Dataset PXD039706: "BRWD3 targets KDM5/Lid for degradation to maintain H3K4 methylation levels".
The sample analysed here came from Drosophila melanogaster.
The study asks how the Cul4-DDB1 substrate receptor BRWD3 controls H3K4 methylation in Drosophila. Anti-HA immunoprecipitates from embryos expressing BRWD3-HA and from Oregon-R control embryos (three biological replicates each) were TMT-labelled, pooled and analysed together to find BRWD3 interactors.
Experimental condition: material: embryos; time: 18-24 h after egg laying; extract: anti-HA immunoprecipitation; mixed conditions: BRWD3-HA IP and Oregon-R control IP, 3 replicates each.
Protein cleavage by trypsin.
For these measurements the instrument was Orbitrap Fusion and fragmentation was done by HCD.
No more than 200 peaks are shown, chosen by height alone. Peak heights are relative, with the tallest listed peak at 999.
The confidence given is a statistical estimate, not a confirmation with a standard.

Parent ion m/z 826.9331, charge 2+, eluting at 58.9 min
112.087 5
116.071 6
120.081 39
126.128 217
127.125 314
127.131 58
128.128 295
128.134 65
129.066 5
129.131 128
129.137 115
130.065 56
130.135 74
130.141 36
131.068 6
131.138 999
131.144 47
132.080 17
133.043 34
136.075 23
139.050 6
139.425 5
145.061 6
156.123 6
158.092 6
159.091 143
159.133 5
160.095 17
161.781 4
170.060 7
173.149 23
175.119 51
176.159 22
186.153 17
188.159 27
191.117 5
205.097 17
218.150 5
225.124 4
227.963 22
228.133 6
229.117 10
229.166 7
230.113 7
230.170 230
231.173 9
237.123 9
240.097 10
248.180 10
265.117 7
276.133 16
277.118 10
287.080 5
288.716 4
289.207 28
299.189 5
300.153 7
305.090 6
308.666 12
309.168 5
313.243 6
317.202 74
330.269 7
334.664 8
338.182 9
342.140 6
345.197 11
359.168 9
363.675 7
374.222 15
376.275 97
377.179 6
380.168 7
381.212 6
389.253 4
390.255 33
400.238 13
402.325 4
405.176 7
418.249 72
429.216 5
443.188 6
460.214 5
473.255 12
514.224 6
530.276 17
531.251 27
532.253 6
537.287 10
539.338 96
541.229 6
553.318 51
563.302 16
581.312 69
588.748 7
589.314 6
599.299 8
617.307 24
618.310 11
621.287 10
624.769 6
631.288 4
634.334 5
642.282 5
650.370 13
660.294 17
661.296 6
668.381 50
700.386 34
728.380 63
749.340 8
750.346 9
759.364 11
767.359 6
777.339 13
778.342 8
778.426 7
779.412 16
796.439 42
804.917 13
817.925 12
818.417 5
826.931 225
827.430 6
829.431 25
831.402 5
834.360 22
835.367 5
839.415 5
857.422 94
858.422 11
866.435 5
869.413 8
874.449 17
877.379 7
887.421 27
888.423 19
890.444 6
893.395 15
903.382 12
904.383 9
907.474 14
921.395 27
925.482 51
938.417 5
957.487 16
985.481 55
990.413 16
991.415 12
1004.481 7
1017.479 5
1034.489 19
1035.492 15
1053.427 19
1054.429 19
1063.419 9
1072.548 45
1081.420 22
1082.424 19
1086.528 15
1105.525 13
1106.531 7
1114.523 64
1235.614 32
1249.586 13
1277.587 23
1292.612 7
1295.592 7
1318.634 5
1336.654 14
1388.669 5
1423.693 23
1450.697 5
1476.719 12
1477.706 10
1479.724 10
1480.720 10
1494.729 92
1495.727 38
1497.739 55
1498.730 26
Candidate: [TMT6plex]-STYFEQEYK[TMT6plex]
Match probability: 0.99
Elemental formula: C71[13C]8H115N13[15N]2O23 | Calculated monoisotopic mass: 1651.8499 Da | Matched intensity: 71% | Bonds covered: 8 of 8 | Observed mass: 1651.852 Da
Assigned peaks: F immonium = 120.081, tag reporter = 126.128, tag reporter = 127.125, tag reporter = 127.131, tag reporter = 128.128, tag reporter = 128.134, tag reporter = 129.131, tag reporter = 129.137, tag reporter = 130.135, tag reporter = 130.141, tag reporter = 131.138, tag reporter = 131.144, Y immonium = 136.075, whole tag = 230.170, whole tag M+1 = 231.173, TY-CO internal = 237.123, TY internal = 265.117, FE internal = 277.118, a1 = 289.207, b1 = 317.202, y1 = 376.275, a2 = 390.255, b2-H2O = 400.238, FEQ internal = 405.176, b2 = 418.249, y2 = 539.338, TYFE internal = 541.229, a3 = 553.318, b3-H2O = 563.302, b3 = 581.312, y3-H2O = 650.370, y3 = 668.381, a4 = 700.386, b4 = 728.380, y4-H2O = 778.426, y4-NH3 = 779.412, y4 = 796.439, p-H2O++ = 817.925, p++ = 826.931, p++ M+1 = 827.430, a5 = 829.431, b5-H2O = 839.415, b5 = 857.422, b5 M+1 = 858.422, y5-H2O = 907.474, y5 = 925.482, a6 = 957.487, b6 = 985.481, y6 = 1072.548, a7 = 1086.528, b7 = 1114.523, y7 = 1235.614, a8 = 1249.586, b8 = 1277.587, y8 = 1336.654